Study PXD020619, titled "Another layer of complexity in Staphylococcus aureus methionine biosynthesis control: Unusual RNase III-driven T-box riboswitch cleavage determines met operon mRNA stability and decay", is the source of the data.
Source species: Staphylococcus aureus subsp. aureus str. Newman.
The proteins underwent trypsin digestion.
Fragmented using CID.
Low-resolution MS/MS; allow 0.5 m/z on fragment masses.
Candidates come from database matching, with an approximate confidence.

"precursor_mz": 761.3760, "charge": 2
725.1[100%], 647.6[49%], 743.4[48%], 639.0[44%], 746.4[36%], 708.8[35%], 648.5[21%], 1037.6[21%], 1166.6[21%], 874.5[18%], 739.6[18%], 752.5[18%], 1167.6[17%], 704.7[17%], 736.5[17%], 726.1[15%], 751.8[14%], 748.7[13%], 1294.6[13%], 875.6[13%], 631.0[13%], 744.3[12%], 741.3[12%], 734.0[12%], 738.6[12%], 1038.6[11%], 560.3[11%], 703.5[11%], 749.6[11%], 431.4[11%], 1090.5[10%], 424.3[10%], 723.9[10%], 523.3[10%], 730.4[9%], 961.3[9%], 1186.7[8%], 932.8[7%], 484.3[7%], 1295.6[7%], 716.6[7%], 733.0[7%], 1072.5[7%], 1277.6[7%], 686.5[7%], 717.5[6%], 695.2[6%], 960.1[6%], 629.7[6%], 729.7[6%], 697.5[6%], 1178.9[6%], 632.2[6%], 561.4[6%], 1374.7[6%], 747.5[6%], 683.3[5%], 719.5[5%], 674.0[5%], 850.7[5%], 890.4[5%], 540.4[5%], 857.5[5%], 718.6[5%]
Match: IIQEYQDAEGN[+0.9840]LK (fair); alternatively IIQEYQDAEGNLK as its M+1 isotope (speculative)
Species: Staphylococcus aureus
Fragment ions (best match): 484.3: b4 | 647.6: b5 | 648.5: b5 isotope | 730.4: y7-NH3 | 752.5: precursor-H2O^2+ | 857.5: y8-H2O | 890.4: b7 | 1072.5: b9-H2O | 1090.5: b9 | 1277.6: y11-H2O